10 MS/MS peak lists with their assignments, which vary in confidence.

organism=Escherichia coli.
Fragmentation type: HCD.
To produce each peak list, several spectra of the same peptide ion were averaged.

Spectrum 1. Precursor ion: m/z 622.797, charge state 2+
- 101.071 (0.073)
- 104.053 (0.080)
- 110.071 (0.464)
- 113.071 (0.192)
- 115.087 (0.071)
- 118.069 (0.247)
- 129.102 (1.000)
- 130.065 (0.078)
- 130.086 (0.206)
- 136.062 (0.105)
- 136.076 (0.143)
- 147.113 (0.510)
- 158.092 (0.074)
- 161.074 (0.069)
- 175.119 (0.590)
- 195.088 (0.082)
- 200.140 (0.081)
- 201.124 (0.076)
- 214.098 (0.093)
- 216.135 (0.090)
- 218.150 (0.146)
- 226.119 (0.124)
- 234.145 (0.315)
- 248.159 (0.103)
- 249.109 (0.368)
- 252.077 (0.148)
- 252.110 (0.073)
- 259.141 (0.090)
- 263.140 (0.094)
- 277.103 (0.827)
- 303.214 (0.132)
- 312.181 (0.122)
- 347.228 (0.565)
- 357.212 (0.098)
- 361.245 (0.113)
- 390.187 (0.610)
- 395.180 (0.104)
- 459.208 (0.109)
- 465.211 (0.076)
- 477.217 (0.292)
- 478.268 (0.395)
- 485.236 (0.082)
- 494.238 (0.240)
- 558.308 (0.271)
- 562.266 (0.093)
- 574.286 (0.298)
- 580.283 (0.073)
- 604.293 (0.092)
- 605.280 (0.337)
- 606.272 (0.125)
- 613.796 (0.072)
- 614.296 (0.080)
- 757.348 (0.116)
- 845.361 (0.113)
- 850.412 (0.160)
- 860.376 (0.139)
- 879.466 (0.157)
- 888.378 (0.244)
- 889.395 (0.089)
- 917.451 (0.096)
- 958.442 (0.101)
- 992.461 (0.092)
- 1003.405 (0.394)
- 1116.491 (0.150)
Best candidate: KLN[Deamidated]MMNAEHR
Confidence: 99%
Modifications: deamidation on N3
Intensity explained: 20%
Backbone bonds with an ion: 6 of 9
Organism: Escherichia coli
Residues whose order the peaks leave open: M5-E8
Interpreted peaks: 175.119 -> y1 +R, 312.181 -> y2 +H, 757.348 -> y6, 888.378 -> y7 +M, 1003.405 -> y8 +N[Deamidated], 1116.491 -> y9 +L, 357.212 -> b3 +KLN[Deamidated], 158.092 -> y1-NH3, 613.796 -> parent-H2O(2+), 104.053 -> M immonium, 110.071 -> H immonium, 614.296 -> parent-H2O(2+) isotope, 889.395 -> y7 isotope

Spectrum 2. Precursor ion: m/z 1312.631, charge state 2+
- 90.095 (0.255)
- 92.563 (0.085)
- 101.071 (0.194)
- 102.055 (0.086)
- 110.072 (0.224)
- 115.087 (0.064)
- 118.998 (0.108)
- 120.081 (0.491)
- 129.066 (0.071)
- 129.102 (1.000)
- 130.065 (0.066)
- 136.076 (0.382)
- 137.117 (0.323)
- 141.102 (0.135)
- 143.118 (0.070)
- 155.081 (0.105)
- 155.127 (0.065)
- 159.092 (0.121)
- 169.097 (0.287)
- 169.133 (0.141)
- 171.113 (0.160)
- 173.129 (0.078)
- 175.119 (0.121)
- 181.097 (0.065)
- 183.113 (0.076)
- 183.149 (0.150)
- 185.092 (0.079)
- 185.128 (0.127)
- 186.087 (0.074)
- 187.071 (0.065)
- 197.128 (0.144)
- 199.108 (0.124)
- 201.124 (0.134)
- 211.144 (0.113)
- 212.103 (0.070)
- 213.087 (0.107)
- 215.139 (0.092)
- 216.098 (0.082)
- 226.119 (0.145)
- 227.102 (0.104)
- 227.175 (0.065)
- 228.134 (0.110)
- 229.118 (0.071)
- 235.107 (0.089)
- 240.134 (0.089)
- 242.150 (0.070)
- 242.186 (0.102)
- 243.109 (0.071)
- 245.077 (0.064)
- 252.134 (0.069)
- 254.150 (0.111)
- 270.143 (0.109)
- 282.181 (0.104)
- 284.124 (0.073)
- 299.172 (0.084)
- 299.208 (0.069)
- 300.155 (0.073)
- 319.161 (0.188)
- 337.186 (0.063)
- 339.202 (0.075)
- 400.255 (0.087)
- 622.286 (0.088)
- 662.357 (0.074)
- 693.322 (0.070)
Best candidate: LGKTSYSEFLSQLAN[Deamidated]QYASCLKGD
Confidence: 90%
Modifications: deamidation on N15
Intensity explained: 24%
Backbone bonds with an ion: 6 of 23
Organism: Escherichia coli
Residues whose order the peaks leave open: L1-G2, S5-Y17, S19-L21, K22-D24
Interpreted peaks: 319.161 -> y3 +KGD, 622.286 -> y6 +SCL, 693.322 -> y7 +A, 171.113 -> b2 +LG, 299.208 -> b3 +K, 400.255 -> b4 +T, 282.181 -> b3-NH3, 143.118 -> a2, 300.155 -> internal LAN[Deamidated], 101.071 -> Q immonium, 102.055 -> E immonium, 120.081 -> F immonium, 136.076 -> Y immonium

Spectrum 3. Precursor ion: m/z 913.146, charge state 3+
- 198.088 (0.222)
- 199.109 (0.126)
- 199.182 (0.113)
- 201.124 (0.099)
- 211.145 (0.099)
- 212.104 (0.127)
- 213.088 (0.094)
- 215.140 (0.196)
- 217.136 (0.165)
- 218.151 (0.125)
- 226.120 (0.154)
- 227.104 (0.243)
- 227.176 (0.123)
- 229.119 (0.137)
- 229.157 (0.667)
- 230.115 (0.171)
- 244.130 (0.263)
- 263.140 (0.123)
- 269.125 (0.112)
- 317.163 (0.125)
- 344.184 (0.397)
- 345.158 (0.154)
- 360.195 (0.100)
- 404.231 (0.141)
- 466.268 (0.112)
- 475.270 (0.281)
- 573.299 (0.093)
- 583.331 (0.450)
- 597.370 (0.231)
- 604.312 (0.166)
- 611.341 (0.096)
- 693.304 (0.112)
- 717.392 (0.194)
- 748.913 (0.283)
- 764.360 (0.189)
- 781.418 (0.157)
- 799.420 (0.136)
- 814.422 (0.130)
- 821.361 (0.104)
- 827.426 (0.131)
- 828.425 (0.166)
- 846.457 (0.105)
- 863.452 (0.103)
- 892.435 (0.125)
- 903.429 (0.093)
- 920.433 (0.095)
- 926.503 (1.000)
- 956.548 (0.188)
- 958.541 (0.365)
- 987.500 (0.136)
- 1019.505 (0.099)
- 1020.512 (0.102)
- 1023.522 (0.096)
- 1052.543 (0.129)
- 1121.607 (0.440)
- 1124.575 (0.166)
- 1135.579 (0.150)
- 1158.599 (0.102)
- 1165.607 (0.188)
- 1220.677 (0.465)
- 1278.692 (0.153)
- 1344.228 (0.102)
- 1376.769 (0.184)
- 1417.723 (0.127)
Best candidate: LAIEGLPGN[Deamidated]YFNAGVVYLQLEAWAK
Confidence: 60%
Alternatives: LAIEGLPGNYFN[Deamidated]AGVVYLQLEAWAK 30%
Too few site-determining ions to place the modification firmly.
Interpreted peaks, taking the likeliest candidate: 218.151 -> y2 +AK, 404.231 -> y3 +W, 475.270 -> y4 +A, 604.312 -> y5 +E, 717.392 -> y6 +L, 958.541 -> y8 +LQ, 1121.607 -> y9 +Y, 1220.677 -> y10 +V, 1376.769 -> y12 +GV, 781.418 -> y14(2+) +NA, 597.370 -> b6, 201.124 -> y2-NH3, 828.425 -> y7-NH3, 846.457 -> y15-NH3(2+), 466.268 -> b5-H2O, 1158.599 -> b11-H2O

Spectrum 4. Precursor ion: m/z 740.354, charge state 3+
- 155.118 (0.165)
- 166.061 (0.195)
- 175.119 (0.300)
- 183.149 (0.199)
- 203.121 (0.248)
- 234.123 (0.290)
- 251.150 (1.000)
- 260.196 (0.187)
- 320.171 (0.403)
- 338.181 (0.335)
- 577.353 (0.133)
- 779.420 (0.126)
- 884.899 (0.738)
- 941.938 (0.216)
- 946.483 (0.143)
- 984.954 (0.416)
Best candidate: LHSIPVC[Carbamidomethyl]NC[Carbamidomethyl]PFN[Deamidated]SDRVFR
Confidence: 70%
Alternatives: LHSIPVC[Carbamidomethyl]N[Deamidated]C[Carbamidomethyl]PFNSDRVFR 20%
Too few site-determining ions to place the modification firmly.
Interpreted peaks, taking the likeliest candidate: 175.119 -> y1 +R, 577.353 -> y4 +RVF, 779.420 -> y6 +SD, 884.899 -> y14(2+), 984.954 -> y16(2+) +SI, 251.150 -> b2 +LH, 338.181 -> b3 +S, 320.171 -> b3-H2O

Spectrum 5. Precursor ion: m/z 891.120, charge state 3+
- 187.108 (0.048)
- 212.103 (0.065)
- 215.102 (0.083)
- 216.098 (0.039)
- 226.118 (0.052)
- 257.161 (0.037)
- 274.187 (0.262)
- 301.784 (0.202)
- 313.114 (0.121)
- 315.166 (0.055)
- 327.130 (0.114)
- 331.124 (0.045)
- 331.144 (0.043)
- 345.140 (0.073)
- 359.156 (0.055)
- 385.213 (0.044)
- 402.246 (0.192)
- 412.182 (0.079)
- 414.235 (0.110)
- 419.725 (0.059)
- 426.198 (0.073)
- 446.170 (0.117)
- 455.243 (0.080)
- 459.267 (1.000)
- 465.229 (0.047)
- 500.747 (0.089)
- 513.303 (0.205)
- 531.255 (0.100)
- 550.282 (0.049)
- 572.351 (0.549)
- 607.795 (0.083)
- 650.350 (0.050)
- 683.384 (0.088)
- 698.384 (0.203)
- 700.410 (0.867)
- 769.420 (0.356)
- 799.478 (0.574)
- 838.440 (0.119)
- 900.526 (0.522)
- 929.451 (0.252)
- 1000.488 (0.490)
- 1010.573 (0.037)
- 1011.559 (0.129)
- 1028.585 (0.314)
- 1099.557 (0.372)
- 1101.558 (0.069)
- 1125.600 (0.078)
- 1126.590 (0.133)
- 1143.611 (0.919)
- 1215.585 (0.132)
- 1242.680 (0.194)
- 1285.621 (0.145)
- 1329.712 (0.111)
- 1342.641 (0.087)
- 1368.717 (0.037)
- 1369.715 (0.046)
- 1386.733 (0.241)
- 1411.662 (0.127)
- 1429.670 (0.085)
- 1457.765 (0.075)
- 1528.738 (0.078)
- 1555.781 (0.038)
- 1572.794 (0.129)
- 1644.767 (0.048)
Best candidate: KGEVVNAAC[Carbamidomethyl]AVDAGSVDQTVQLGQVR
Confidence: 99%
Modifications: carbamidomethylation on C9
Intensity explained: 89%
Backbone bonds with an ion: 21 of 25
Organism: Escherichia coli
Residues whose order the peaks leave open: K1-E3, N6-A7, V25-R26
Interpreted peaks: 274.187 -> y2 +VR, 402.246 -> y3 +Q, 459.267 -> y4 +G, 572.351 -> y5 +L, 700.410 -> y6 +Q, 799.478 -> y7 +V, 900.526 -> y8 +T, 1028.585 -> y9 +Q, 1143.611 -> y10 +D, 1242.680 -> y11 +V, 1329.712 -> y12 +S, 1386.733 -> y13 +G, 1457.765 -> y14 +A, 1572.794 -> y15 +D, 315.166 -> b3 +KGE, 414.235 -> b4 +V, 513.303 -> b5 +V, 698.384 -> b7 +NA, 769.420 -> b8 +A, 385.213 -> b8(2+), 929.451 -> b9 +C[Carbamidomethyl], 465.229 -> b9(2+), 1000.488 -> b10 +A, 500.747 -> b10(2+), 1099.557 -> b11 +V, 550.282 -> b11(2+), 607.795 -> b12(2+) +D, 1285.621 -> b13 +A, 1342.641 -> b14 +G, 1429.670 -> b15 +S, 1528.738 -> b16 +V, 683.384 -> y6-NH3, 1010.573 -> y9-H2O, 1011.559 -> y9-NH3, 1125.600 -> y10-H2O, 1126.590 -> y10-NH3, 1368.717 -> y13-H2O, 1369.715 -> y13-NH3, 1555.781 -> y15-NH3, 1411.662 -> b15-H2O, 187.108 -> internal SV, 215.102 -> internal VD, 216.098 -> internal AGS, 327.130 -> internal DQT-H2O, 331.124 -> internal DAGS, 331.144 -> internal C[Carbamidomethyl]AV, 345.140 -> internal DQT, 359.156 -> internal GSVD, 446.170 -> internal C[Carbamidomethyl]AVD

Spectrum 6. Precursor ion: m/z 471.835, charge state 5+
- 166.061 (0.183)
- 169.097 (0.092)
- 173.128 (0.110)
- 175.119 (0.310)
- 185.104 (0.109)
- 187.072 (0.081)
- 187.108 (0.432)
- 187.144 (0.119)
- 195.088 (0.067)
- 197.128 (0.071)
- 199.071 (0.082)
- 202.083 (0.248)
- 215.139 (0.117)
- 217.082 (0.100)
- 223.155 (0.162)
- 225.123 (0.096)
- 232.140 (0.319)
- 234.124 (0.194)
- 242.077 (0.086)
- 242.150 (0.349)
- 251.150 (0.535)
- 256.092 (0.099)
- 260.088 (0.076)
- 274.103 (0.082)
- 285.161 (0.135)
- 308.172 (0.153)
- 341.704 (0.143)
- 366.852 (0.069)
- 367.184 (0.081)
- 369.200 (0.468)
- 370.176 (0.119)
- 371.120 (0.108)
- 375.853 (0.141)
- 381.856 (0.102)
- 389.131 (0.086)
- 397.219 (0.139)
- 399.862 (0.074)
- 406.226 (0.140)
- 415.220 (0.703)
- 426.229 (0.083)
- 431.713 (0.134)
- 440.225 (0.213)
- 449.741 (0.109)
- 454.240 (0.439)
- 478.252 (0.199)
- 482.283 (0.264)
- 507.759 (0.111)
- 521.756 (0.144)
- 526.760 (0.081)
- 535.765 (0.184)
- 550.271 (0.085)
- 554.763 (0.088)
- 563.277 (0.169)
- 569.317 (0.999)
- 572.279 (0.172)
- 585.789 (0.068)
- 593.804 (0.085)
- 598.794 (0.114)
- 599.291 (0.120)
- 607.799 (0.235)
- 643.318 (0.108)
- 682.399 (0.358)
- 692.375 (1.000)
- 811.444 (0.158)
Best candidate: KLNDDRHYTAADGSEISLHGR
Confidence: 99%
Modifications: none
Intensity explained: 58%
Backbone bonds with an ion: 14 of 20
Organism: Escherichia coli
Residues whose order the peaks leave open: K1-H7
Interpreted peaks: 175.119 -> y1 +R, 232.140 -> y2 +G, 369.200 -> y3 +H, 185.104 -> y3(2+), 482.283 -> y4 +L, 569.317 -> y5 +S, 285.161 -> y5(2+), 682.399 -> y6 +I, 341.704 -> y6(2+), 811.444 -> y7 +E, 406.226 -> y7(2+), 449.741 -> y8(2+) +S, 478.252 -> y9(2+) +G, 535.765 -> y10(2+) +D, 440.225 -> b7(2+), 521.756 -> b8(2+) +Y, 572.279 -> b9(2+) +T, 381.856 -> b9(3+), 607.799 -> b10(2+) +A, 643.318 -> b11(2+) +A, 397.219 -> y7-H2O(2+), 526.760 -> y10-H2O(2+), 431.713 -> b7-NH3(2+), 563.277 -> b9-H2O(2+), 598.794 -> b10-H2O(2+), 599.291 -> b10-NH3(2+), 187.072 -> internal AD, 195.088 -> internal HG, 199.071 -> internal SE-H2O, 217.082 -> internal SE, 223.155 -> internal LH-CO, 242.077 -> internal DGS-H2O, 251.150 -> internal LH, 256.092 -> internal GSE-H2O, 260.088 -> internal DGS, 274.103 -> internal GSE, 308.172 -> internal LHG, 389.131 -> internal DGSE

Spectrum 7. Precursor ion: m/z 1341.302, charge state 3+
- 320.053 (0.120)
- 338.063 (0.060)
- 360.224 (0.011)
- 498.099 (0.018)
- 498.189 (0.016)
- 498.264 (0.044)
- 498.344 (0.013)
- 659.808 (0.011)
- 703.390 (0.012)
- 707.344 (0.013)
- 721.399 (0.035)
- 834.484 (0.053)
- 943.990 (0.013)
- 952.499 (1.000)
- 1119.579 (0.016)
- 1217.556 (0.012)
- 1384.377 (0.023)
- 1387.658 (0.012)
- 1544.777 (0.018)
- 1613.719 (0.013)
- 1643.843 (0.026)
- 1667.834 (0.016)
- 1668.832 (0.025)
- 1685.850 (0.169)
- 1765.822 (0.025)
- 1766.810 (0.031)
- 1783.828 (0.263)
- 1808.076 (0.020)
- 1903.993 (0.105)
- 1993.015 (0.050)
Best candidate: LGHNVTVIS[Phospho]ESGINTYAQVRELSH[Phospho]FANGFLIGSALM[Oxidation]
Confidence: 30%
Alternatives: LGHNVTVISES[Phospho]GINTYAQVRELSH[Phospho]FANGFLIGSALM[Oxidation] 25%
Too few site-determining ions to place the modification firmly.
Interpreted peaks, taking the likeliest candidate: 721.399 -> b7, 834.484 -> b8 +I, 1217.556 -> b11 +S[Phospho]ES, 1387.658 -> b13 +GI, 1765.822 -> b16 +NTY, 703.390 -> b7-H2O, 1119.579 -> b11-H3PO4, 1667.834 -> b16-H3PO4, 1668.832 -> b16-H3PO4 isotope, 1766.810 -> b16 isotope

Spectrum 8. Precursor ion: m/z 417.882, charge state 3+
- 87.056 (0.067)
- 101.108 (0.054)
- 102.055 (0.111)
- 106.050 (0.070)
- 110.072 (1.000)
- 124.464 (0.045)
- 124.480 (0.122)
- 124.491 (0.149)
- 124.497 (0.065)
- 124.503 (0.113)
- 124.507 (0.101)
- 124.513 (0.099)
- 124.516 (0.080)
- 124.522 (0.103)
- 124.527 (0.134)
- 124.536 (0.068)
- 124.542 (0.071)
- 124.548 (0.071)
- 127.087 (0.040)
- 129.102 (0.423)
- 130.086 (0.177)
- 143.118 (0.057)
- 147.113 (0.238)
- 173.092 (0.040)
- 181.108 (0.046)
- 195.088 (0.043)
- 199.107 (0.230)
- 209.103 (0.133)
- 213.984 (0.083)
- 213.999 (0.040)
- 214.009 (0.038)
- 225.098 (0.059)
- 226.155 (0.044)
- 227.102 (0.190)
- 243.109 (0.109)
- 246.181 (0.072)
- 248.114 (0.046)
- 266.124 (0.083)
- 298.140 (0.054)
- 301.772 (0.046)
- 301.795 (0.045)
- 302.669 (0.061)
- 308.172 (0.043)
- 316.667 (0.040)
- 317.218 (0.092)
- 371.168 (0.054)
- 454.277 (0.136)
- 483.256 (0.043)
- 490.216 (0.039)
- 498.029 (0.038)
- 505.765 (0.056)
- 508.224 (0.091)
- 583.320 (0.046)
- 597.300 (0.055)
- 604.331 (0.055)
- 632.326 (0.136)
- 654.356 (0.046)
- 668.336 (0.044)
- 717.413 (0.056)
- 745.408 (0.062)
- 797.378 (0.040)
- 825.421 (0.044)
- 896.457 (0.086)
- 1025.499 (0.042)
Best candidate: KPEAGN[Deamidated]AEHAVK
Confidence: 99%
Modifications: deamidation on N6
Intensity explained: 41%
Backbone bonds with an ion: 8 of 11
Organism: Escherichia coli
Residues whose order the peaks leave open: K1-P2, E3-G5
Interpreted peaks: 147.113 -> y1 +K, 246.181 -> y2 +V, 317.218 -> y3 +A, 454.277 -> y4 +H, 583.320 -> y5 +E, 654.356 -> y6 +A, 226.155 -> b2 +KP, 483.256 -> b5 +EAG, 129.102 -> y1-H2O, 130.086 -> y1-NH3, 101.108 -> a1, 298.140 -> internal PEA, 308.172 -> internal HAV, 102.055 -> E immonium, 110.072 -> H immonium

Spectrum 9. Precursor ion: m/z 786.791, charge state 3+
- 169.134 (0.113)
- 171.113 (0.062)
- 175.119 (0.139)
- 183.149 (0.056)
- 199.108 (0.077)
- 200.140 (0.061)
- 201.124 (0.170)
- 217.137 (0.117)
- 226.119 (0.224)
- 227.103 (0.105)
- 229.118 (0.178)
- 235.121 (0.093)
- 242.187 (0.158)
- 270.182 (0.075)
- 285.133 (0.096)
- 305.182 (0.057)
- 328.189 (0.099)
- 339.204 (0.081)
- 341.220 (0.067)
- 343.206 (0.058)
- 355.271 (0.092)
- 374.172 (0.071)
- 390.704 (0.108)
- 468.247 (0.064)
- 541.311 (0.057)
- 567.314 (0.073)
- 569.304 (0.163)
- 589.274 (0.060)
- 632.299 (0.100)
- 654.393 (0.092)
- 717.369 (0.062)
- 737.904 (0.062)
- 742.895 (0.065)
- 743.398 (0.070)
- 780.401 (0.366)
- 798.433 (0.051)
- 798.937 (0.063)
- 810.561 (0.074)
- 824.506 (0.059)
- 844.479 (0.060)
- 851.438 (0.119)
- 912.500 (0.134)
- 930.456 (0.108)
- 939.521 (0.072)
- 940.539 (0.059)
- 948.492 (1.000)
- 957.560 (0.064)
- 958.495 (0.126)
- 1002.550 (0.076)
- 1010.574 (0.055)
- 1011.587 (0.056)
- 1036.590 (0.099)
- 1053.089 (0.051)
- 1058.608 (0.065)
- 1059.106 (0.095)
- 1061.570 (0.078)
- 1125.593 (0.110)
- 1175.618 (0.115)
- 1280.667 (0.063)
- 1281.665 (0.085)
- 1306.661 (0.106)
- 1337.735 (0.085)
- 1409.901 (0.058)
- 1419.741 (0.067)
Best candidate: LKLASILAKLMN[Deamidated]LPAPNPEAPR
Confidence: 90%
Modifications: deamidation on N12
Intensity explained: 45%
Backbone bonds with an ion: 9 of 21
Organism: Escherichia coli
Residues whose order the peaks leave open: L1-K2, A4-N12, P16-N17, P18-E19, A20-P21
Interpreted peaks: 175.119 -> y1 +R, 343.206 -> y3 +AP, 569.304 -> y5 +PE, 780.401 -> y7 +PN, 390.704 -> y7(2+), 851.438 -> y8 +A, 948.492 -> y9 +P, 1061.570 -> y10 +L, 1002.550 -> y19(2+), 242.187 -> b2 +LK, 355.271 -> b3 +L, 169.134 -> b3-H2O(2+), 199.108 -> internal PE-CO, 200.140 -> internal AK, 201.124 -> internal SI, 227.103 -> internal PE, 229.118 -> internal N[Deamidated]L

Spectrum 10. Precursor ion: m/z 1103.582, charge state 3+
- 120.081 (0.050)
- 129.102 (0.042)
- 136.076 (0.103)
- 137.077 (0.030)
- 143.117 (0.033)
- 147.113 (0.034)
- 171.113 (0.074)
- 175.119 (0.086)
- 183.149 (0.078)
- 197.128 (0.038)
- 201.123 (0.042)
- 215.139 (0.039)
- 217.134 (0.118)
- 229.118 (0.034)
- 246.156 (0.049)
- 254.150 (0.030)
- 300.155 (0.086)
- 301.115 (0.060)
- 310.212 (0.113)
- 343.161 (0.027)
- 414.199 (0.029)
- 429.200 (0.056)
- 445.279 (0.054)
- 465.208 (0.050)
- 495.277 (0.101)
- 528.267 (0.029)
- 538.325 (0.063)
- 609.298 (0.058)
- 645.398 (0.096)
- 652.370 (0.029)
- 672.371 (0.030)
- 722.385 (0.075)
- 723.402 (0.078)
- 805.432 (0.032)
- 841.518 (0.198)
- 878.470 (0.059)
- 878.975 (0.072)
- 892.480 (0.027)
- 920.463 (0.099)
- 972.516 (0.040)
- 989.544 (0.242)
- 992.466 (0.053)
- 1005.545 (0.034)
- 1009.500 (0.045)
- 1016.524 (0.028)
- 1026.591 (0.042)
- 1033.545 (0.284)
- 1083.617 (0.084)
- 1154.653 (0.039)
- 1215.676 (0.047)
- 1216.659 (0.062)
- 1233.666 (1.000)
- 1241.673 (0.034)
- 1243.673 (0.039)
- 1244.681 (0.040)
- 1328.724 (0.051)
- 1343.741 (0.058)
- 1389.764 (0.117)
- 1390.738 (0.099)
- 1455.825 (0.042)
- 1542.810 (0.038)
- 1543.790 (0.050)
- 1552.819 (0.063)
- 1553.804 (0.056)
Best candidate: LDALANQHGIPLVIDN[Deamidated]AYGVPFPGIIFSEAR
Confidence: 95%
Modifications: deamidation on N16
Intensity explained: 65%
Backbone bonds with an ion: 15 of 30
Organism: Escherichia coli
Residues whose order the peaks leave open: L1-D2, L4-G9, P11-L12, V13-I14, D15-A17, G19-V20, P21-F22, G24-I25, F27-E29
Interpreted peaks: 175.119 -> y1 +R, 246.156 -> y2 +A, 609.298 -> y5 +FSE, 722.385 -> y6 +I, 892.480 -> y8 +GI, 989.544 -> y9 +P, 495.277 -> y9(2+), 1233.666 -> y11 +PF, 1389.764 -> y13 +GV, 1552.819 -> y14 +Y, 229.118 -> b2 +LD, 300.155 -> b3 +A, 920.463 -> b9, 1033.545 -> b10 +I, 1243.673 -> b12 +PL, 1455.825 -> b14 +VI, 878.975 -> b17(2+) +DN[Deamidated]A, 972.516 -> y9-NH3, 1016.524 -> b10-NH3, 201.123 -> a2, 1005.545 -> a10, 1215.676 -> a12, 143.117 -> internal GI-CO, 171.113 -> internal GI, 197.128 -> internal VP, 254.150 -> internal GVP, 310.212 -> internal PLV, 538.325 -> internal PLVID, 120.081 -> F immonium, 136.076 -> Y immonium, 137.077 -> Y immonium isotope, 1244.681 -> b12 isotope, 1553.804 -> y14 isotope